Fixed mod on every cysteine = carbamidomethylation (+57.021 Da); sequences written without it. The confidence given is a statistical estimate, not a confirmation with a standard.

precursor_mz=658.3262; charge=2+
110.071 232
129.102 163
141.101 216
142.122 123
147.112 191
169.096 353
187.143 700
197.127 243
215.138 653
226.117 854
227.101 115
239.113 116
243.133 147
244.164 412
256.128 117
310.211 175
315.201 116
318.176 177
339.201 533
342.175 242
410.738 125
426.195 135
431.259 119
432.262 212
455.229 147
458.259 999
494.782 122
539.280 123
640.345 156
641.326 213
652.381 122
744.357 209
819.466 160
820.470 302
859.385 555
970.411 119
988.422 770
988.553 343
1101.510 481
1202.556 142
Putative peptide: ITIEDSNNNAPK (99%)
Modifications: none | Elemental formula: C54H90N16O22 | Theoretical neutral mass: 1314.6416 Da | Share of listed intensity explained: 49% | Cleavages seen: 8 of 11 | Source protein: Protocadherin-like protein (LOC116305383, A0A6P8IZC5) | Order taken from the database: S6-N9
Marked peaks:
y1-H2O: 129.102
internal AP-CO: 141.101
y1: 147.112
internal AP: 169.096
a2: 187.143
b2-H2O: 197.127
b2: 215.138
internal IE: 243.133
y2: 244.164
b3-H2O: 310.211
y3: 315.201
y7: 744.357
y8: 859.385
y9-H2O: 970.411
y9: 988.422
y10: 1101.510
y11: 1202.556

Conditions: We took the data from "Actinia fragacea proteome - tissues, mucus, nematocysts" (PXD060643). The sample under study is from Actinia fragacea. Conditions of this sample: extract: SDT buffer protein extract, trypsin digest. Digest: trypsin. MS used: Q Exactive HF.